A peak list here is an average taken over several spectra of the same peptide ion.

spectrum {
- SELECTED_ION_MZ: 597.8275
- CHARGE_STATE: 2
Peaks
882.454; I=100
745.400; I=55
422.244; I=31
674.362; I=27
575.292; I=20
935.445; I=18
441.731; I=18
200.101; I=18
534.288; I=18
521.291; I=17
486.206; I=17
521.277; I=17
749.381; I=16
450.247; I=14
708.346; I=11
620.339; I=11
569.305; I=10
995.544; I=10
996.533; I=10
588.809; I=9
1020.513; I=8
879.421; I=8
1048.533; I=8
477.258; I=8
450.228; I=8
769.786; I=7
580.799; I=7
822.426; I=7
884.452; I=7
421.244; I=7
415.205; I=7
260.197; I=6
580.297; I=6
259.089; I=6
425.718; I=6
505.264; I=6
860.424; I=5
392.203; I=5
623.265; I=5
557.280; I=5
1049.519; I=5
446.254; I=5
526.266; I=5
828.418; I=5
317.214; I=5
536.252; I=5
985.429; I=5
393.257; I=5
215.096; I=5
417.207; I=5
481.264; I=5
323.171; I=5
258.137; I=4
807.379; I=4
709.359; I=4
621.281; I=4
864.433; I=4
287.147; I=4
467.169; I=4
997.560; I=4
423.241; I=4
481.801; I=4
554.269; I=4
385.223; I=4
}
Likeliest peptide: GAALHAVEEGLK [high, 99%]
Modified residues: none | Monoisotopic mass: 1193.6404 Da | Bonds covered: 10 of 11 | Stretches of unproven order: none
Ion assignments:
200.101	b3
259.089	internal EE
260.197	y2
317.214	y3
421.244	internal LHAV
422.244	a5
423.241	a5 M+1
441.731	y8²⁺
446.254	y4
450.247	b5
521.277	b6
557.280	y5-H2O
569.305	y11²⁺
575.292	y5
588.809	prec-H2O²⁺
620.339	b7
674.362	y6
745.400	y7
749.381	b8
860.424	b9-H2O
864.433	y8-H2O
882.454	y8
935.445	b10
995.544	y9
996.533	y9 M+1
1048.533	b11

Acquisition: This one is from Zea mays. MS2 fragmentation method: CID.